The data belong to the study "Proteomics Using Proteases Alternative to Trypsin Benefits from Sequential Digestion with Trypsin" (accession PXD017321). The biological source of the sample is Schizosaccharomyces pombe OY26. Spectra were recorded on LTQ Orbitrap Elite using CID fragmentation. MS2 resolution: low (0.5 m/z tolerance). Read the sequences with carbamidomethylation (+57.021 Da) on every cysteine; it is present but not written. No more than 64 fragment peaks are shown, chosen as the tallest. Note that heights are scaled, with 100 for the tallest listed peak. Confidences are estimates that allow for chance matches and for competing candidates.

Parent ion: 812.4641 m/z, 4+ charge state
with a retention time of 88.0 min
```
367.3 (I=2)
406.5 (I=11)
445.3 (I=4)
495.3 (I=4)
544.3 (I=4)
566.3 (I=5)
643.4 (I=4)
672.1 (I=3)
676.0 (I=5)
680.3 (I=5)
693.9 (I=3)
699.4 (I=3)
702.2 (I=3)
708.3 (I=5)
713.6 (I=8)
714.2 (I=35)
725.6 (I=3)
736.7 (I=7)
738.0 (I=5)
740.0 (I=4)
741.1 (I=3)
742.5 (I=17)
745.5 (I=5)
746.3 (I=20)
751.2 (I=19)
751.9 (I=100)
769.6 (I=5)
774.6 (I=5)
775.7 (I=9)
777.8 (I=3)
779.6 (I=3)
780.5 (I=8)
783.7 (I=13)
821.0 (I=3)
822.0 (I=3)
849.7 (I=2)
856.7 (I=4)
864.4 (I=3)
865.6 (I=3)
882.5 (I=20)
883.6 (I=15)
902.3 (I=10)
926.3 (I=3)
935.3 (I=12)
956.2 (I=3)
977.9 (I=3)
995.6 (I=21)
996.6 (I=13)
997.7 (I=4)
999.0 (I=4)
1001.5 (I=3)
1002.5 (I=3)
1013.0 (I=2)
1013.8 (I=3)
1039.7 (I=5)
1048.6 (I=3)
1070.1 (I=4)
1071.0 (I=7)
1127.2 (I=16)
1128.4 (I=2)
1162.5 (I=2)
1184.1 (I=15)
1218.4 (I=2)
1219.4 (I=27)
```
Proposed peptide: DGDKTKWGGKGVLKAVGNVNNIIAPAVVKANL
Confidence: 0.99
Alternative assignments: none found
Theoretical neutral mass: 3245.8248 Da; Explained intensity: 42%; Backbone bonds with an ion: 12 of 31; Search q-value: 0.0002; Protein: Enolase 1-1 (eno101, P40370); Protein positions: 51-82; Observed mass: 3245.827 Da; Residues the ladder does not order: D1-V16, N18-V19, K29-L32
Fragment matches: 751.9 [b22 3+], 714.2 [y7], 995.6 [y10], 882.5 [y9], 996.6 [y10 M+1], 406.5 [y8 2+], 775.7 [y15 2+], 445.3 [y4], 544.3 [y5], 643.4 [y6], 1070.1 [b21 2+], 821.0 [b16 2+], 956.2 [b19 2+], 1013.0 [b20 2+]